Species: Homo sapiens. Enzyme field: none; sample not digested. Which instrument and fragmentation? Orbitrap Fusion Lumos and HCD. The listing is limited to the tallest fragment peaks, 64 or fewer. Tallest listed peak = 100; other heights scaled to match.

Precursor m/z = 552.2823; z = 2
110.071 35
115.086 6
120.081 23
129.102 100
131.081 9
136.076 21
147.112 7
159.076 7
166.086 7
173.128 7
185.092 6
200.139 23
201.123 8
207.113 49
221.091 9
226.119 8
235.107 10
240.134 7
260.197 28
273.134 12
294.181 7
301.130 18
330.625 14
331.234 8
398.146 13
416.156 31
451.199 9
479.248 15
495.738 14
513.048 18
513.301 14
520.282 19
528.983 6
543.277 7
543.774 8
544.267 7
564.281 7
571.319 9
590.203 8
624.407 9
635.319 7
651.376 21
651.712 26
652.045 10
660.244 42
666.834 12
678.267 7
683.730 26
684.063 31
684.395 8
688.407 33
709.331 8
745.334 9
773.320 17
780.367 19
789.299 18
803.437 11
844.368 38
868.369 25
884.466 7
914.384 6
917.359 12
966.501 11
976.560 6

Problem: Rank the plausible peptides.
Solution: HYDPM[+15.9949]IAKL
Probability correct: 0.99
Other contenders: none

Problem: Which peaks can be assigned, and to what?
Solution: 110.07 (imm(H)), 136.08 (imm(Y)), 260.20 (y2+), 273.13 (a2+), 301.13 (b2+), 330.63 (b5++), 331.23 (y3+), 398.15 (b3-H2O+), 416.16 (b3+), 520.28 (prec-CH4SO++), 543.28 (prec-H2O++), 543.77 (prec-H2O++ 13C), 624.41 (y6-CH4SO+), 660.24 (b5+), 688.41 (y6+), 709.33 (b6-CH4SO+), 745.33 (a6+), 773.32 (b6+), 780.37 (b7-CH4SO+), 803.44 (y7+), 844.37 (b7+), 966.50 (y8+)

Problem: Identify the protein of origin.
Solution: Methylcrotonoyl-CoA carboxylase subunit alpha, mitochondrial (MCCC1, Q96RQ3), residues 429 to 437.

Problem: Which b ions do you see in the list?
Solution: b2, b3, b5, b6 and b7.

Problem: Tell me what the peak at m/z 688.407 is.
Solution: The peak at m/z 688.407 is the ion y6+, which here means the last 6 residues (PMIAKL), charge 1+.

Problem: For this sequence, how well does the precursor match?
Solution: Taking 552.2813 as the calculated m/z, the error equals +1.7 ppm.